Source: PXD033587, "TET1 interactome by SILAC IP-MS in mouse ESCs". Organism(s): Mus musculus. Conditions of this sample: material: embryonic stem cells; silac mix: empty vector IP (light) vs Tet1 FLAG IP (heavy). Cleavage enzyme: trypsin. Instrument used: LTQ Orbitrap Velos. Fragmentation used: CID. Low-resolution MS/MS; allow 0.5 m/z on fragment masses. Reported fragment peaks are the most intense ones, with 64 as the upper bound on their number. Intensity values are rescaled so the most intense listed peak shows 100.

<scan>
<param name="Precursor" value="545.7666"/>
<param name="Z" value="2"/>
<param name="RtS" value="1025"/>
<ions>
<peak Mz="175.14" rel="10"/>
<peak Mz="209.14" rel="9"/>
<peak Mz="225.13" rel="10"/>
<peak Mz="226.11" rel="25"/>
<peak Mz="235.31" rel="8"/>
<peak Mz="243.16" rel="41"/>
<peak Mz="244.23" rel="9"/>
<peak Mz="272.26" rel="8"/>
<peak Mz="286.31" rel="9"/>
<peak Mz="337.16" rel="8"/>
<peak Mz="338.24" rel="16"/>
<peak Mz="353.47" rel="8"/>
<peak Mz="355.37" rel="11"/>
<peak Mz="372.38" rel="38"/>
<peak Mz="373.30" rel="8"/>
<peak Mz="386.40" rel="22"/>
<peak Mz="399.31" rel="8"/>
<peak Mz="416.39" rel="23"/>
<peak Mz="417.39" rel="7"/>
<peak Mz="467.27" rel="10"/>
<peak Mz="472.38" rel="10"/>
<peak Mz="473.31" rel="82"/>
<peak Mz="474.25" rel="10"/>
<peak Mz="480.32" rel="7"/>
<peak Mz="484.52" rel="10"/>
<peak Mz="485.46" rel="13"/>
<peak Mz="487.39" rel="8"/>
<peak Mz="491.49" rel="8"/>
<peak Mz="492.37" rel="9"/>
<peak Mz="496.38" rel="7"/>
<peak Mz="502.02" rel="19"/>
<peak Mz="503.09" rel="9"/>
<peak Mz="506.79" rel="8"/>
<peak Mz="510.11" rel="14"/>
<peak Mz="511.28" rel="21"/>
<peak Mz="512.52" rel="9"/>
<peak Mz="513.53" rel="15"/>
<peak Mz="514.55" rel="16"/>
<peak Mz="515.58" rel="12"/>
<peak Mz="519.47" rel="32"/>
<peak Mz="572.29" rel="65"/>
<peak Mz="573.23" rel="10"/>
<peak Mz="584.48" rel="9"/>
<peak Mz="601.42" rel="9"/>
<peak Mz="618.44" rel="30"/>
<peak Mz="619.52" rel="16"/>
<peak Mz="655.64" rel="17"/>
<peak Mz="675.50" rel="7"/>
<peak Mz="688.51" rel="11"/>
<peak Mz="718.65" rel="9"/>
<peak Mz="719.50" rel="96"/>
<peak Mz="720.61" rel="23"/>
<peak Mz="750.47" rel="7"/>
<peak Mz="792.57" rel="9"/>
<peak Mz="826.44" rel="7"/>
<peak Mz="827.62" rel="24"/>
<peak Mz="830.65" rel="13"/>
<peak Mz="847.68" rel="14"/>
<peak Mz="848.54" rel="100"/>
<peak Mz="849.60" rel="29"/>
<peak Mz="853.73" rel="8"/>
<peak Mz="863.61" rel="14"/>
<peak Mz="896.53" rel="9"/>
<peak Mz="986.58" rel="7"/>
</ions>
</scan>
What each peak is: y2 (272.26), y3 (386.40), y4 (473.31), y5 (572.29), y6 (719.50), y7 (848.54), b2 (243.16), b3 (372.38), b4 (519.47), b5 (618.44), b2-H2O (225.13), b2-NH3 (226.11), b3-NH3 (355.37), b5-NH3 (601.42), b3 M+1 (373.30), y4 M+1 (474.25), y5 M+1 (573.23), b5 M+1 (619.52), y6 M+1 (720.61), y7 M+1 (849.60)
Best match: NQEFVSNSR(+10)
P(correct): 99%
Mods: a heavy SILAC label on R9; Elemental formula: C38[13C]6H69N11[15N]4O17; Calculated monoisotopic mass: 1089.5079 Da; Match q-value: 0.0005